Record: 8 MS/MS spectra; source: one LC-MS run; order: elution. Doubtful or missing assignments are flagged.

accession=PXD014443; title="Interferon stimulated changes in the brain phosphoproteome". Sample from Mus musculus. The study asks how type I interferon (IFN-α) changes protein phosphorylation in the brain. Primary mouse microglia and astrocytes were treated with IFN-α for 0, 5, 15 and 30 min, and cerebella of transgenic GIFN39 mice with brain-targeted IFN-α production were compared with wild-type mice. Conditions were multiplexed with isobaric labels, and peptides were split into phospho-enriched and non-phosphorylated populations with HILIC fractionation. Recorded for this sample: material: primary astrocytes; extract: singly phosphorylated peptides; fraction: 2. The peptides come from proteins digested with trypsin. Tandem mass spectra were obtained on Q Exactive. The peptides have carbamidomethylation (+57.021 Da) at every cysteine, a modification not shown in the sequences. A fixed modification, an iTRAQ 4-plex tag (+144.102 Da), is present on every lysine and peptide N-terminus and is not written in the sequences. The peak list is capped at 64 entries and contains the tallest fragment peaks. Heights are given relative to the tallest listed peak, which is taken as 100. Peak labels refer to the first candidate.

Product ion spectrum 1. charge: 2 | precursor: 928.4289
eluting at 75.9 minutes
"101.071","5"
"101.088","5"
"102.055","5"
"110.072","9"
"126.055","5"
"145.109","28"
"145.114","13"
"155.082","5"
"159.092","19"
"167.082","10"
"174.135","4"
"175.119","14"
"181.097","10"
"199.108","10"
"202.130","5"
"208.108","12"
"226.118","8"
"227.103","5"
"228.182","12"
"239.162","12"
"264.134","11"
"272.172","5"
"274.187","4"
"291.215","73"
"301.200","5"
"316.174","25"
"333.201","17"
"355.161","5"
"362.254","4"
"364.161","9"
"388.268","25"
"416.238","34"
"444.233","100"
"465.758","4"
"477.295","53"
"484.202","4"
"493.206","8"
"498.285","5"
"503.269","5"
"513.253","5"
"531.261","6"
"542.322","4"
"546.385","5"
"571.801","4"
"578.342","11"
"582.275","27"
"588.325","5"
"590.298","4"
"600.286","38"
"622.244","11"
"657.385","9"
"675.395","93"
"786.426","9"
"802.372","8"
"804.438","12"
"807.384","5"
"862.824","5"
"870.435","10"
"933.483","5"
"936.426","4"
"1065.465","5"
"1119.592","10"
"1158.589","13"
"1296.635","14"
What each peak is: [(101.071, "Imm-Q"), (102.055, "Imm-E"), (145.109, "cleaved tag"), (159.092, "Imm-W"), (174.135, "a1"), (181.097, "int(PT-H2O)"), (199.108, "int(PT)"), (202.130, "b1"), (226.118, "int(PQ)"), (227.103, "int(EP)"), (274.187, "y1-NH3"), (291.215, "y1"), (316.174, "b3"), (355.161, "int(PQE)"), (416.238, "a4"), (444.233, "b4"), (477.295, "y2"), (484.202, "int(PQEE)"), (503.269, "a5"), (513.253, "b5-H2O"), (531.261, "b5"), (578.342, "y3"), (600.286, "b6-H3PO4"), (657.385, "y4-H2O"), (675.395, "y4"), (786.426, "y5-H2O"), (804.438, "y5"), (933.483, "y6"), (1158.589, "y8")]
Sequences that fit:
  GGGQSS(+79.97)PQEEPTWK 0.98
Monoisotopic mass: 1854.8393 Da
Precursor neutral mass: 1854.843 Da

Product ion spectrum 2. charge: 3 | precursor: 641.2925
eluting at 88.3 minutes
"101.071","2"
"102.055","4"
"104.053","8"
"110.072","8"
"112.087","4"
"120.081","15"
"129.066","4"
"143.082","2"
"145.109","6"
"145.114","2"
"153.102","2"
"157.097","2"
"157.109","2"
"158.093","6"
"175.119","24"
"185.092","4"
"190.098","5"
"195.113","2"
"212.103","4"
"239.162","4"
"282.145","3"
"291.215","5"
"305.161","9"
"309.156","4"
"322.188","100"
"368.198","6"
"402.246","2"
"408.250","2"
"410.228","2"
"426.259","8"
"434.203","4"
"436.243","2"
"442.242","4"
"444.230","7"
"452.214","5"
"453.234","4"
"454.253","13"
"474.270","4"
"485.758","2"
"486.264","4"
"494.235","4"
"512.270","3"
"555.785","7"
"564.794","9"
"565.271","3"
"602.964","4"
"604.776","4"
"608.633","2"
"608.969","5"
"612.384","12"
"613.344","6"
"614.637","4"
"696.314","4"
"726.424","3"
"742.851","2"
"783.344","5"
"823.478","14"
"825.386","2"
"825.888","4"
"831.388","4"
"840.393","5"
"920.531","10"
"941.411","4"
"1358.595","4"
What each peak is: [(101.071, "int(AG-CO)"), (102.055, "Imm-E"), (104.053, "Imm-M"), (112.087, "Imm-R-NH3"), (120.081, "Imm-F"), (129.066, "int(AG)"), (145.109, "cleaved tag"), (157.097, "int(PS-CO)"), (157.109, "y1-H2O"), (158.093, "y1-NH3"), (175.119, "y1"), (185.092, "int(PS)"), (305.161, "y2-NH3"), (322.188, "y2"), (442.242, "b7-H3PO4++"), (474.270, "b3"), (485.758, "b8-H3PO4++"), (494.235, "y4"), (564.794, "b10-H3PO4++"), (565.271, "y5"), (604.776, "b10-H2O++"), (608.633, "p-H3PO4+++"), (613.344, "b4-NH3"), (696.314, "y6"), (783.344, "y7"), (825.386, "b15-H3PO4++"), (825.888, "b15-H3PO4++ 13C"), (941.411, "y9")]
Sequences that fit:
  SLERPSS(+79.97)SASMAGDFR 0.65
  SLERPS(+79.97)SSASMAGDFR 0.30
Precursor neutral mass: 1920.856 Da

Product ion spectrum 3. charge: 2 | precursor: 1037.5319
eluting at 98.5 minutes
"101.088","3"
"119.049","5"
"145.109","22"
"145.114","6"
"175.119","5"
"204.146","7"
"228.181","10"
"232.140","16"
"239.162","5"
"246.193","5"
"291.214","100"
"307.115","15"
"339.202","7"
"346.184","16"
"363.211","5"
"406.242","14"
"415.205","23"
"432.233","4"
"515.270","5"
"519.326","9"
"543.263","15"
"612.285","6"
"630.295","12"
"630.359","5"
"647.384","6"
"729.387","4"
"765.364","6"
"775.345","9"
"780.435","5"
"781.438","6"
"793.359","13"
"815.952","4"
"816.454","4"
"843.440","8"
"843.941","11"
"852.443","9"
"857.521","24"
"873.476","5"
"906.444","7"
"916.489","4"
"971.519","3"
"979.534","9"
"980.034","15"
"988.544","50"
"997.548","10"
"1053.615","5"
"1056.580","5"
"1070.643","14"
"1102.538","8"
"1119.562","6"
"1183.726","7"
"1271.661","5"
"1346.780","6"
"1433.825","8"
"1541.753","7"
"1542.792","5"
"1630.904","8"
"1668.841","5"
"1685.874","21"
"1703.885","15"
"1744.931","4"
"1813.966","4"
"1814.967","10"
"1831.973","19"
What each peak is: [(145.109, "cleaved tag"), (204.146, "a1"), (232.140, "b1"), (291.214, "y1"), (339.202, "int(PIQ)"), (346.184, "b2"), (406.242, "y2"), (415.205, "b3-H3PO4"), (519.326, "y3"), (543.263, "b4-H3PO4"), (630.295, "b5-H3PO4"), (630.359, "y4-NH3"), (647.384, "y4"), (729.387, "b12-H3PO4++"), (781.438, "y12++"), (793.359, "b6-H3PO4"), (815.952, "y13-H3PO4++"), (816.454, "y13-H3PO4++ 13C"), (843.440, "b14-H3PO4++"), (843.941, "b14-H3PO4++ 13C"), (857.521, "y6"), (906.444, "b7-H3PO4"), (988.544, "p-H3PO4++"), (1053.615, "y8-NH3"), (1070.643, "y8"), (1119.562, "b9-H3PO4"), (1183.726, "y9"), (1346.780, "y10"), (1433.825, "y11"), (1630.904, "y13-H3PO4"), (1685.874, "b14-H3PO4"), (1744.931, "y14-H3PO4")]
Sequences that fit:
  SNS(+79.97)QSYIGRPIQLDK 0.98
Monoisotopic mass: 2073.0500 Da
Precursor neutral mass: 2073.049 Da

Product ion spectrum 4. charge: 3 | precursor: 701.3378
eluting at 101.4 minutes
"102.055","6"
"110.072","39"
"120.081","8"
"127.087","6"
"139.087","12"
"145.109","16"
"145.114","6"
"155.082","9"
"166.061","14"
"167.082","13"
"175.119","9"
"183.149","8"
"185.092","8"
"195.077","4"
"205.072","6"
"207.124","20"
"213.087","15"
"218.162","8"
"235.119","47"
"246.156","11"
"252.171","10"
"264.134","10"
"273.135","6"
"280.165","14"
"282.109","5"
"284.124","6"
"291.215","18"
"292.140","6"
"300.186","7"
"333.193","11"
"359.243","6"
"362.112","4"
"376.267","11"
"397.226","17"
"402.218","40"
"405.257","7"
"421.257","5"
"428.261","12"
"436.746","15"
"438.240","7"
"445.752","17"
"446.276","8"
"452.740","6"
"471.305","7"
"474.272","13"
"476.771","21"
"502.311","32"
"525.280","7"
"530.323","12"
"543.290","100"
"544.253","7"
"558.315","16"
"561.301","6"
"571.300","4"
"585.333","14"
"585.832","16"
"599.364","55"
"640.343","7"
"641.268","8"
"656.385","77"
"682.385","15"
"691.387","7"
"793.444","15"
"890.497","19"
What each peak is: [(110.072, "Imm-H"), (127.087, "int(GP-CO)"), (145.109, "cleaved tag"), (155.082, "int(GP)"), (185.092, "int(DP-CO)"), (207.124, "int(PH-CO)"), (213.087, "int(DP)"), (218.162, "a1"), (235.119, "int(PH)"), (246.156, "b1"), (291.215, "y1"), (292.140, "int(PHG)"), (300.186, "y4++"), (359.243, "b2"), (362.112, "int(PPS(+79.97))"), (397.226, "y6++"), (405.257, "y2"), (428.261, "b3-H3PO4"), (445.752, "y7++"), (502.311, "y3"), (543.290, "b4-H3PO4"), (585.333, "y10-H3PO4++"), (585.832, "y10-H3PO4++ 13C"), (599.364, "y4"), (640.343, "b5-H3PO4"), (641.268, "b4"), (656.385, "y5"), (682.385, "y12-H3PO4++"), (793.444, "y6"), (890.497, "y7")]
Sequences that fit:
  TLS(+79.97)DPPS(+79.97)PLPHGPPNK 0.99
Monoisotopic mass: 2100.9890 Da
Precursor neutral mass: 2100.992 Da

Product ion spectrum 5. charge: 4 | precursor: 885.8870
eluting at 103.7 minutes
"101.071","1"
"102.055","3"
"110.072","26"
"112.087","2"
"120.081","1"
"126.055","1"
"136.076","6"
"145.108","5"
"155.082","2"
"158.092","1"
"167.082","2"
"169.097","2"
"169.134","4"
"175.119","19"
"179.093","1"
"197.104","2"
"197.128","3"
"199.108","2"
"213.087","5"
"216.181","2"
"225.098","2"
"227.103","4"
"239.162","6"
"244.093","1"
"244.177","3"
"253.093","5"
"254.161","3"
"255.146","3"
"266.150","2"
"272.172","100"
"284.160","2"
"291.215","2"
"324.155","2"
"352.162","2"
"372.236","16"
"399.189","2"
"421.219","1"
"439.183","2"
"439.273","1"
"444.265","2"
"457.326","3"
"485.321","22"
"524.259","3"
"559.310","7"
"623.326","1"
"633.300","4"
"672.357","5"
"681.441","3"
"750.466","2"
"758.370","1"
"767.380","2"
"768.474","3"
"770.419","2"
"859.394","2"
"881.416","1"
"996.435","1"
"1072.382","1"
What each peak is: [(101.071, "Imm-Q"), (102.055, "Imm-E"), (110.072, "Imm-H"), (112.087, "Imm-R-NH3"), (136.076, "Imm-Y"), (145.108, "cleaved tag"), (158.092, "y1-NH3"), (169.134, "int(PV-CO)"), (175.119, "y1"), (197.104, "int(SH-CO)"), (197.128, "int(PV)"), (199.108, "int(PE-CO)"), (213.087, "int(PD)"), (216.181, "a1"), (225.098, "int(SH)"), (227.103, "int(PE)"), (244.093, "int(NE)"), (244.177, "b1"), (253.093, "int(HD)"), (254.161, "y2-H2O"), (255.146, "y2-NH3"), (266.150, "int(PVS-H2O)"), (272.172, "y2"), (284.160, "int(PVS)"), (324.155, "int(PEP)"), (352.162, "int(VHD)"), (372.236, "b2"), (399.189, "int(PVSD)"), (421.219, "int(PVSH)"), (439.183, "int(PDPE)"), (444.265, "b7-H2O++"), (457.326, "a3"), (485.321, "b3"), (524.259, "y4"), (559.310, "b9++"), (623.326, "y5"), (633.300, "int(PVSHPD)"), (672.357, "b11++"), (681.441, "b5"), (750.466, "b6-H2O"), (768.474, "b6"), (770.419, "b13++"), (881.416, "y7"), (996.435, "y8")]
Sequences that fit:
  VQIPVSHPDPEPVSDNEDDSY(+79.97)DEEVHDPR 0.45
  VQIPVSHPDPEPVS(+79.97)DNEDDSYDEEVHDPR 0.30
  VQIPVSHPDPEPVSDNEDDS(+79.97)YDEEVHDPR 0.20
Precursor neutral mass: 3539.519 Da

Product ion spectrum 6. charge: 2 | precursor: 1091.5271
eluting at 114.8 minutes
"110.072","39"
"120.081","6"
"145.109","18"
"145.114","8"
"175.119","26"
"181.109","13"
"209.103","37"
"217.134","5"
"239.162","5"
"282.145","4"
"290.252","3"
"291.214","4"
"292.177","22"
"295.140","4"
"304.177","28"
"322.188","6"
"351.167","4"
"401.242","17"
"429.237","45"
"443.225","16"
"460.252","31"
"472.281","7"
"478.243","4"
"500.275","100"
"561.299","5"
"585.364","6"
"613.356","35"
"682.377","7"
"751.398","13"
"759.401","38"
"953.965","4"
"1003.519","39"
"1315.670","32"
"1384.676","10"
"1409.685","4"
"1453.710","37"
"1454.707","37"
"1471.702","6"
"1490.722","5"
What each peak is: [(110.072, "Imm-H"), (120.081, "Imm-F"), (145.109, "cleaved tag"), (175.119, "y1"), (181.109, "int(HA-CO)"), (209.103, "int(HA)"), (292.177, "b1"), (322.188, "int(HAL)"), (401.242, "a2"), (429.237, "b2"), (443.225, "y4-NH3"), (460.252, "y4"), (472.281, "a3"), (500.275, "b3"), (561.299, "y5"), (585.364, "a4"), (613.356, "b4"), (682.377, "b5-H2O"), (759.401, "y7"), (1003.519, "y9"), (1315.670, "y12"), (1384.676, "y13-H3PO4")]
Sequences that fit:
  FHALSS(+79.97)PQSPFPTTPTSR 0.80
  FHALS(+79.97)SPQSPFPTTPTSR 0.10
  FHALSSPQS(+79.97)PFPTTPTSR 0.05
Precursor neutral mass: 2181.040 Da

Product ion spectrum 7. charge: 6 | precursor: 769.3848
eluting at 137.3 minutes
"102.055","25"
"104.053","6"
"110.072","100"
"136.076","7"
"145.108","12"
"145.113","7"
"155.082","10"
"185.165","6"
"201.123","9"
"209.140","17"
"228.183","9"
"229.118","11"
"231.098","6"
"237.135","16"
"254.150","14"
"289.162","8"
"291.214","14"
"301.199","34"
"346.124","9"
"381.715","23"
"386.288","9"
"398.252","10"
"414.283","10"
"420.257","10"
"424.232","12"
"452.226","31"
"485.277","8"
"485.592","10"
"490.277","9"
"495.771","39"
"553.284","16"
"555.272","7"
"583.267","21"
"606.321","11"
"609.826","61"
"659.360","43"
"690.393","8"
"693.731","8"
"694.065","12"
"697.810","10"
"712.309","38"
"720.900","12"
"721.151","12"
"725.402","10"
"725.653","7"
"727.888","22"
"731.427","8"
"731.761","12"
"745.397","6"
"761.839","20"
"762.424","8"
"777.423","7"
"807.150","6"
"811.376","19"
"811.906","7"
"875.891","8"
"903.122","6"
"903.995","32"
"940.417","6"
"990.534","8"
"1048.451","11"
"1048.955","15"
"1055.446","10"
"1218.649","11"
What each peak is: [(102.055, "Imm-E"), (104.053, "Imm-M"), (110.072, "Imm-H"), (136.076, "Imm-Y"), (145.108, "cleaved tag"), (155.082, "int(PG)"), (201.123, "int(EV-CO)"), (209.140, "int(VH-CO)"), (229.118, "int(EV)"), (231.098, "int(ET)"), (237.135, "int(VH)"), (254.150, "int(PGV)"), (289.162, "b2"), (291.214, "y1"), (346.124, "int(TED)"), (381.715, "y5++"), (386.288, "int(LK)"), (420.257, "y2"), (424.232, "a3"), (452.226, "b3"), (485.592, "y11+++"), (490.277, "int(PGVVH)"), (495.771, "y7++"), (553.284, "y8++"), (555.272, "a4"), (583.267, "b4"), (606.321, "y4"), (609.826, "y9++"), (659.360, "y10++"), (693.731, "y16+++"), (694.065, "y16+++ 13C"), (697.810, "b11-H3PO4++"), (712.309, "b5"), (727.888, "y11++"), (731.427, "y17+++"), (731.761, "y17+++ 13C"), (745.397, "y5-NH3"), (761.839, "b12-H3PO4++"), (762.424, "y5"), (777.423, "y12++"), (811.376, "b6"), (875.891, "b14-H3PO4++"), (903.995, "y15++"), (940.417, "b7"), (990.534, "y7"), (1048.451, "b17-H3PO4++"), (1048.955, "b17-H3PO4++ 13C"), (1055.446, "b8"), (1218.649, "y9")]
Sequences that fit:
  GSYMEVEDNRS(+79.97)QVETEDLILKPGVVHVIDIDRGEEK 0.90
Monoisotopic mass: 4610.2941 Da
Precursor neutral mass: 4610.265 Da

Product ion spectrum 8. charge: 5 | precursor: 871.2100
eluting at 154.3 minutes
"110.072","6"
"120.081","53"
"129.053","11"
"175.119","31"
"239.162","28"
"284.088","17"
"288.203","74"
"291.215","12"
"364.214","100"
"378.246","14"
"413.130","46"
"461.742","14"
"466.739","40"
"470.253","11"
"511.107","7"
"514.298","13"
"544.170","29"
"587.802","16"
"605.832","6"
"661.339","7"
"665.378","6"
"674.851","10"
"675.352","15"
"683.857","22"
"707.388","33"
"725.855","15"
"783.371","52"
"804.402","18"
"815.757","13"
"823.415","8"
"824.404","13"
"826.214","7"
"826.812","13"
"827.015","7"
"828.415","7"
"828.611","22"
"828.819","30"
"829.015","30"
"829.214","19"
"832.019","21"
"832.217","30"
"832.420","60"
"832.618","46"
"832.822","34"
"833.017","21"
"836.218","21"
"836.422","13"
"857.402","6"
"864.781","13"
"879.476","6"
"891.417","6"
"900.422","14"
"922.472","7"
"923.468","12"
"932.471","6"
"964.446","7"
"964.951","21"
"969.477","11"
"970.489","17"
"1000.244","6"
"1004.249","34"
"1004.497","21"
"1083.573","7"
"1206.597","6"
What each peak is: [(120.081, "Imm-F"), (175.119, "y1"), (288.203, "y2"), (364.214, "y6++"), (461.742, "y8-NH3++"), (466.739, "b8++"), (470.253, "y8++"), (514.298, "y4"), (587.802, "b10++"), (605.832, "y11++"), (661.339, "b11++"), (683.857, "y13-H3PO4++"), (725.855, "b12++"), (783.371, "b13++"), (891.417, "b15-H2O++"), (900.422, "b15++"), (922.472, "y8-NH3"), (932.471, "b8"), (964.446, "b16++")]
Sequences that fit:
  SGFARPGDLEFEDFSQVINRVPS(+79.97)DSS(+79.97)LGTPDGRPELR 0.35
  SGFARPGDLEFEDFSQVINRVPS(+79.97)DS(+79.97)SLGTPDGRPELR 0.20
  SGFARPGDLEFEDFS(+79.97)QVINRVPSDSS(+79.97)LGTPDGRPELR 0.10
  SGFARPGDLEFEDFSQVINRVPS(+79.97)DSSLGT(+79.97)PDGRPELR 0.10
Precursor neutral mass: 4351.014 Da